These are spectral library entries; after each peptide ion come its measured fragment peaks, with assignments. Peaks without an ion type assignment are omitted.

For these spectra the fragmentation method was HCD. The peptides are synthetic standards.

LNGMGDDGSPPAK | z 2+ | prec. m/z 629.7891
(129.102 0.109) (y(1)-H2O), (147.113 0.109) (y(1)), (185.092 0.053) (internal SP), (200.139 0.053) (a(2)),
(211.108 0.134) (b(2)-NH3), (228.134 0.364) (b(2)), (285.155 0.285) (b(3)), (303.114 0.043) (internal NGM),
(315.202 0.120) (y(3)), (388.201 0.052) (a(4)), (399.170 0.055) (b(4)-NH3), (412.255 0.548) (y(4)),
(416.196 0.074) (b(4)), (516.229 0.104) (y(11)^2), (556.309 0.111) (y(6)), (564.241 0.047) (y(12)-H2O^2),
(571.220 0.048) (b(6)-NH3), (573.248 0.140) (y(12)^2), (620.782 0.763) (precursor-H2O^2), (671.336 0.124) (y(7)),
(786.362 0.153) (y(8)), (830.300 0.108) (b(9)-NH3), (843.384 1.000) (y(9)), (847.322 0.068) (b(9)),
(974.424 0.167) (y(10)), (1031.446 0.820) (y(11)), (1145.484 0.080) (y(12))
Confidence in the match: 99%